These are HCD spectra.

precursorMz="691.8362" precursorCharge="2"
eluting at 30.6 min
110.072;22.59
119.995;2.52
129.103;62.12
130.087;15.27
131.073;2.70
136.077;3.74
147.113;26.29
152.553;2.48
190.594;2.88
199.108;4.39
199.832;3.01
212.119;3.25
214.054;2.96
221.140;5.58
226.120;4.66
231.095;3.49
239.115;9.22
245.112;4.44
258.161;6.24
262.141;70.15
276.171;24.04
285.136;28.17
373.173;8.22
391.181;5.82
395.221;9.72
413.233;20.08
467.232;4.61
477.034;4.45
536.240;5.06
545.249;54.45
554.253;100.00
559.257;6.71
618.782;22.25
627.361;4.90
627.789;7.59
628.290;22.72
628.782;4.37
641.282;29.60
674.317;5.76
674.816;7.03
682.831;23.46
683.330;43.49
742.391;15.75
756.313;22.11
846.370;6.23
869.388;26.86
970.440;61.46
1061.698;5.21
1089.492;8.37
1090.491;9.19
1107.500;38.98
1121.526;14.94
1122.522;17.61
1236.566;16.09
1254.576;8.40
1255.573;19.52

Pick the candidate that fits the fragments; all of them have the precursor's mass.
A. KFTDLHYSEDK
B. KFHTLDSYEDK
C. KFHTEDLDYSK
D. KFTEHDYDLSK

B (KFHTLDSYEDK).

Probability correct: 0.99
Peaks accounted for:
147.113 → y1
262.141 → y2
391.181 → y3
554.253 → y4
641.282 → y5
756.313 → y6
869.388 → y7
970.440 → y8
1107.500 → y9
1254.576 → y10
627.789 → y10++
276.171 → b2
413.233 → b3
627.361 → b5
742.391 → b6
1121.526 → b9
1236.566 → b10
618.782 → b10++
129.103 → y1-H2O
130.087 → y1-NH3
245.112 → y2-NH3
373.173 → y3-H2O
536.240 → y4-H2O
1089.492 → y9-H2O
545.249 → y9-H2O++
258.161 → b2-H2O
395.221 → b3-H2O
682.831 → p-H2O++
683.330 → p-NH3++
239.115 → internal HT
285.136 → internal FH
110.072 → immonium H
136.077 → immonium Y
1090.491 → y9-H2O isotope
1122.522 → b9 isotope